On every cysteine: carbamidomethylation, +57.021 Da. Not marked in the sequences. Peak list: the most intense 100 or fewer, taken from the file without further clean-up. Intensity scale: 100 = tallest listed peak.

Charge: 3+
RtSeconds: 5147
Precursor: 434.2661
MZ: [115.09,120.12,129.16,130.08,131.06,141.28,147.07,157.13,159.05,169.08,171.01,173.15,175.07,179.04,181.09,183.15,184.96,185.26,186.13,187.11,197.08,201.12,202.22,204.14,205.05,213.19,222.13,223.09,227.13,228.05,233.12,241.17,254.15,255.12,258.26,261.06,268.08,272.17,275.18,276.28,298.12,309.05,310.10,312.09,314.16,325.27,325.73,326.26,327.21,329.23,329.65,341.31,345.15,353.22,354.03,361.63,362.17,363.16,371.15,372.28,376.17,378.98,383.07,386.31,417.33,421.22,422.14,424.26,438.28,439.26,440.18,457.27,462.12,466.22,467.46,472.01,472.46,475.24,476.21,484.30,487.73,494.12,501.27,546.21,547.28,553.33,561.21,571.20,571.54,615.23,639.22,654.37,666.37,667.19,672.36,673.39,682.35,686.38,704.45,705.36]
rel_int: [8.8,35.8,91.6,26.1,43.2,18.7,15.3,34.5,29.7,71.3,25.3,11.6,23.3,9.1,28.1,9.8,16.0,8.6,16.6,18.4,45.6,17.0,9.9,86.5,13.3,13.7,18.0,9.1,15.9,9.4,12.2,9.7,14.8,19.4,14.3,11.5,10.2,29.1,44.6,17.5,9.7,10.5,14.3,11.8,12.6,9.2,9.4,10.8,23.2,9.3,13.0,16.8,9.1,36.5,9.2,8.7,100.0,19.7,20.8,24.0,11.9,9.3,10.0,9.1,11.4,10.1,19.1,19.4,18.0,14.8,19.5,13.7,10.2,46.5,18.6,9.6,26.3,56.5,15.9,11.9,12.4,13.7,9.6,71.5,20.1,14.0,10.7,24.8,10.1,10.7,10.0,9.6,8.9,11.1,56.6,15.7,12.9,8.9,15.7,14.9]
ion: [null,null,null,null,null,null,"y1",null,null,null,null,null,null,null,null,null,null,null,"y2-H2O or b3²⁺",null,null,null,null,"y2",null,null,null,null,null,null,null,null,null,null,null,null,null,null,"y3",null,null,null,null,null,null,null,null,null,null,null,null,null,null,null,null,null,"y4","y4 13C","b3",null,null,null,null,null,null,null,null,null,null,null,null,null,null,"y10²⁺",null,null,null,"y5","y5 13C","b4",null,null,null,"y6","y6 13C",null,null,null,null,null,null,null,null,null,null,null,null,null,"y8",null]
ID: EKLLLSAALSAGK
Confidence in the match: fairly confident
Other contenders: KELLLSAALSAGK, doubtful
Mods: none
Calculated monoisotopic mass: 1299.7762 Da
Error: +0.2 ppm
Intensity explained: 26%
Bonds covered: 9 of 12
Protein's organism: Mus musculus
Residues the ladder does not order: E1-L3, S6-A7

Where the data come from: The sample is from Mus musculus. The enzyme used for digestion was trypsin. Fragment m/z values are accurate only to about 0.5.